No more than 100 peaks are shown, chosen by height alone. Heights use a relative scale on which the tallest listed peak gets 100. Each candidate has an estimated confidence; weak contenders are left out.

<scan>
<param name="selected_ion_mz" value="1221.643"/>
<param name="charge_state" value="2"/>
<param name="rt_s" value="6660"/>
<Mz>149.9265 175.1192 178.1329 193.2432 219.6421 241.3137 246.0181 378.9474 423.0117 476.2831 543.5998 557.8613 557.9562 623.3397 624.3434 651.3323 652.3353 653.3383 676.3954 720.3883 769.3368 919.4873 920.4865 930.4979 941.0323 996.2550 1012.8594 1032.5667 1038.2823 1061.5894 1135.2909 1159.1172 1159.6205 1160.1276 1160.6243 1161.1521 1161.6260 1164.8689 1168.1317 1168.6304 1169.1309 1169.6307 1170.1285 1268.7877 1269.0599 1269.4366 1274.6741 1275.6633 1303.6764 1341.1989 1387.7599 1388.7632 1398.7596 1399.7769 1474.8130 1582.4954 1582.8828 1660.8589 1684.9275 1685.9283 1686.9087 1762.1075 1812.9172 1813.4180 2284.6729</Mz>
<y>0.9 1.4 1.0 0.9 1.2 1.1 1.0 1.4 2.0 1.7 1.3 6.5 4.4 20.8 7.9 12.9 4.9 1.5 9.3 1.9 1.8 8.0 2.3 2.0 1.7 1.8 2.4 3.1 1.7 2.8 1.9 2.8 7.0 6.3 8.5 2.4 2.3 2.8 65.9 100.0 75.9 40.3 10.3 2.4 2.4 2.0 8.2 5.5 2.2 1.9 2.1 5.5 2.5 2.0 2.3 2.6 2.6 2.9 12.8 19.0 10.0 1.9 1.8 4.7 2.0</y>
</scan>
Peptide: [+42.0106]-QLTEMLPSILNQLGADSLTSLR 90%
Molecular formula: C105H180N28O36S
Calculated mass: 2441.2836 Da
Intensity explained: 13%
Bonds covered: 8 of 21
From protein: Transcription factor BTF3 (BTF3, P20290)
Position in protein: 142-163
Species: Homo sapiens
Order taken from the database: Q1-L6, P7-I9, N11-Q12, G14-D16, S17-L18, T19-L21
Annotated peaks: 175.1192 y1, 476.2831 y4, 676.3954 y6, 919.4873 y9, 1032.5667 y10, 1274.6741 y12, 1387.7599 y13, 1684.9275 y16, 920.4865 y9+i, 1685.9283 y16+i

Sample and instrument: Sample from Homo sapiens. The sample: strain: NB4; material: cells; medium: RPMI-1640; method: label-free nanoLC-MS/MS, Q Exactive, Top10 HCD. The proteins underwent trypsin digestion. Fragmented using HCD.